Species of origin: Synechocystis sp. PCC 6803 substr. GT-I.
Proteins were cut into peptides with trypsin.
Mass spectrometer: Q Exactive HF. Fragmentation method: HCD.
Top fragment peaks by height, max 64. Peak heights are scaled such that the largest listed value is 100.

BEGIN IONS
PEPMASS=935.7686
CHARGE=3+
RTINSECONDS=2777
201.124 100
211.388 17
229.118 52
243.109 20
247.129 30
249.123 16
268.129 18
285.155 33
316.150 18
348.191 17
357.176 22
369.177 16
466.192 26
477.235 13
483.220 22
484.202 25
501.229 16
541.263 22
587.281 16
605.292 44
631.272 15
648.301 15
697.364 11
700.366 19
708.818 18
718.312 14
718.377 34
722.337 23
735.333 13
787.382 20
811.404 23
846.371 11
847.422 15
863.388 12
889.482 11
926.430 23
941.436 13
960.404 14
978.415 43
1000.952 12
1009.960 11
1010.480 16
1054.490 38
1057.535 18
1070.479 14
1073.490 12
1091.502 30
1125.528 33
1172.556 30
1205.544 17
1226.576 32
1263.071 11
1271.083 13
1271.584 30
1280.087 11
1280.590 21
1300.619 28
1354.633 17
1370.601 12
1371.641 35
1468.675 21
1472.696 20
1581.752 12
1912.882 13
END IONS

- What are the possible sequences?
  1) QGVTDFSGADINQTAQDNRPQSIDID, firm, 99%

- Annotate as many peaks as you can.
  - internal-VT, 201.124
- y2-H2O, 229.118
- internal-NQ, 243.109
- y2, 247.129
- b3-NH3, 268.129
- b3, 285.155
- internal-VTD, 316.150
- internal-GADI, 357.176
- b4-NH3, 369.177
- b5-H2O, 483.220
- b5-NH3, 484.202
- b5, 501.229
- internal-PQSID, 541.263
- b6-NH3, 631.272
- b6, 648.301
- b7, 735.333
- y7, 787.382
- b9, 863.388
- b10-H2O, 960.404
- b10, 978.415
- b19-H2O++, 1000.952
- b19++, 1009.960
- y9, 1057.535
- b11-H2O, 1073.490
- b11, 1091.502
- y10, 1172.556
- b12, 1205.544
- b24-H2O++, 1271.083
- b24-NH3++, 1271.584
- b24++, 1280.087
- b24++ 13C, 1280.590
- y11, 1300.619
- y12-NH3, 1354.633
- y12, 1371.641
- y13, 1472.696

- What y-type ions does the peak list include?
  y2, y7, y9, y10, y11, y12 and y13.

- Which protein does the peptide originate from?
  UPF0426 protein ssl0294 (ssl0294, P74786), residues 45 to 70.

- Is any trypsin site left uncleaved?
  Zero.

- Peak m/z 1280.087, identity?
  The ion b24++ gives the peak at m/z 1280.087; it corresponds to the first 24 residues (QGVTDFSGADINQTAQDNRPQSID), charge 2+.